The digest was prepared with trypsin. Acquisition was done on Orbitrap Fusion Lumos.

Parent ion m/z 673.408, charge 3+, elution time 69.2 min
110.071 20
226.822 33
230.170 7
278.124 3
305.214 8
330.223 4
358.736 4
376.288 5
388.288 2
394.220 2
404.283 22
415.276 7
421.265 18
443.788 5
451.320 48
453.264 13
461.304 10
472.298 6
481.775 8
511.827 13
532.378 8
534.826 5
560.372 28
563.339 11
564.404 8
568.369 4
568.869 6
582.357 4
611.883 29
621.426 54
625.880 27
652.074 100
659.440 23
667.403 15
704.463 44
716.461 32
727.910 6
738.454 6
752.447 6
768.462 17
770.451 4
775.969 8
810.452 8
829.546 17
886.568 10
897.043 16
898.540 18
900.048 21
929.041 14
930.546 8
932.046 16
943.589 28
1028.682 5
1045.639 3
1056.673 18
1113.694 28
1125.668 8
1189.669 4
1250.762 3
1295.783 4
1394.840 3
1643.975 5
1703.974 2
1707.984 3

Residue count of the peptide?
Residues: 15.

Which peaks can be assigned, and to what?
{"110.071": "immonium H", "305.214": "cleaved tag", "376.288": "a1", "404.283": "b1", "421.265": "y5-CH4SO 2+", "451.320": "y1", "453.264": "y5 2+", "461.304": "b2", "481.775": "y6 2+", "532.378": "a3", "560.372": "b3", "564.404": "y2", "621.426": "y3", "625.880": "b11 2+", "652.074": "prec-CH4SO 3+", "659.440": "b4", "667.403": "prec-H2O 3+", "704.463": "y4-CH4SO", "716.461": "b5", "727.910": "b13 2+", "768.462": "y4", "829.546": "b6", "886.568": "b7", "898.540": "y6-CH4SO", "943.589": "b8", "1028.682": "a9", "1056.673": "b9", "1113.694": "b10", "1125.668": "y9-CH4SO", "1189.669": "y9", "1250.762": "b11", "1295.783": "y11-CH4SO", "1394.840": "y12-CH4SO"}

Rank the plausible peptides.
  [TMTpro]-VGVVGIGGLGHM[Oxidation]GIK[TMTpro] (very high)